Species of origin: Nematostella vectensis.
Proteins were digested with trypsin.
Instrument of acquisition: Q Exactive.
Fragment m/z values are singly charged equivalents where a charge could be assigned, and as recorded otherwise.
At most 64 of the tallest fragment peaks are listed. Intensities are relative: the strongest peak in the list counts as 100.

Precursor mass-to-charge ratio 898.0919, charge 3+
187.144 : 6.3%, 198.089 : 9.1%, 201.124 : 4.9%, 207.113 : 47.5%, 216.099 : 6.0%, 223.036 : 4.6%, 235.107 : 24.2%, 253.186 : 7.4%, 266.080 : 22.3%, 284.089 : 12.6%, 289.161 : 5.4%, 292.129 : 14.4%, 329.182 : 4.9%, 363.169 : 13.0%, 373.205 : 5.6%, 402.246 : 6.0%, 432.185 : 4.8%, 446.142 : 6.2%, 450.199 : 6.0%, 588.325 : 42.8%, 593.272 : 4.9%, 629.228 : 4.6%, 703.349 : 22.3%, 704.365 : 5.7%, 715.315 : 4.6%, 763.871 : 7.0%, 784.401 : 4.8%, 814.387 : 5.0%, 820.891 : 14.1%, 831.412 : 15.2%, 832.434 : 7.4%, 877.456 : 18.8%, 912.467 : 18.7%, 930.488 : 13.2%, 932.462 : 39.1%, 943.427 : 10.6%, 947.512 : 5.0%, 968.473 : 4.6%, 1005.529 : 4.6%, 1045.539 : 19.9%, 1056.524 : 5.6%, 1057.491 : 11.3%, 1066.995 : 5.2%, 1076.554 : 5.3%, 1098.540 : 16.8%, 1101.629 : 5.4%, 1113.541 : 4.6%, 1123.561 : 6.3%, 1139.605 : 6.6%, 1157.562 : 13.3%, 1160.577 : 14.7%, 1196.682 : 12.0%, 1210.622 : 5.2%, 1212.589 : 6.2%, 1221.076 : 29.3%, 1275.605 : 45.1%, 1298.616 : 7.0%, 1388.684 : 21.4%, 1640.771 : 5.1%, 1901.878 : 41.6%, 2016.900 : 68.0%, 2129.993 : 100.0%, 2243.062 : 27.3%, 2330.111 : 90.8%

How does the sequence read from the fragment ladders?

The precursor's neutral mass is 2691.254 Da, given m/z 898.0919 and charge 3+.

In the y series, reading runs from the C-terminus and begins at water plus a proton (19.018):
y2 289.161: +270.143 = a gap, perhaps N + R
y3 402.246: +113.085 = L/I
y4 588.325: +186.079 = W
y5 703.349: +115.024 = D
y6 831.412: +128.063 = Q
y7 932.462: +101.050 = T
y8 1045.539: +113.077 = L/I
y9 1160.577: +115.038 = D
y10 1275.605: +115.028 = D
y11 1388.684: +113.079 = L/I
y(n) 1901.878: +513.194 = a gap (residues unknown)
y(n) 2016.900: +115.022 = D
y(n) 2129.993: +113.093 = L/I
y(n) 2243.062: +113.069 = L/I
y(n) 2330.111: +87.049 = S
From the final y ion to the whole peptide (MH+): 362.15 = a gap (residues unknown)

Here is the b series, read from the N-terminus and starting from a proton (1.007):
b2 235.107: +234.100 = a gap, perhaps A + Y, or F + S, or H + P
b3 363.169: +128.062 = Q
b4 450.199: +87.030 = S

These singly charged ions give only part of the sequence: (234.100 Da)QSLLD(513.194 Da)LDDLTQDWL(270.143 Da). Each L may be isoleucine.

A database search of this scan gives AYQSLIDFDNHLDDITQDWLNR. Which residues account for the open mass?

234.100 = AY (calculated 234.100)
513.194 = FDNH (calculated 513.197)
270.143 = NR (calculated 270.144)
Calculated mass 2691.257 Da; observed 2691.254 Da.

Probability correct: 98%
Peak assignments: int. QS-H2O at 198.089; int. SL at 201.124; a2 at 207.113; int. QS at 216.099; b2 at 235.107; y2 at 289.161; int. YQ at 292.129; int. QSL at 329.182; b3 at 363.169; y3 at 402.246; b4-H2O at 432.185; b4 at 450.199; y4 at 588.325; y5 at 703.349; y6-NH3 at 814.387; y6 at 831.412; y7 at 932.462; y8 at 1045.539; y18-NH3++ at 1113.541; y9 at 1160.577; y20-NH3++ at 1221.076; y10 at 1275.605; y11 at 1388.684; y15 at 1901.878; y16 at 2016.900; y17 at 2129.993; y18 at 2243.062; y19 at 2330.111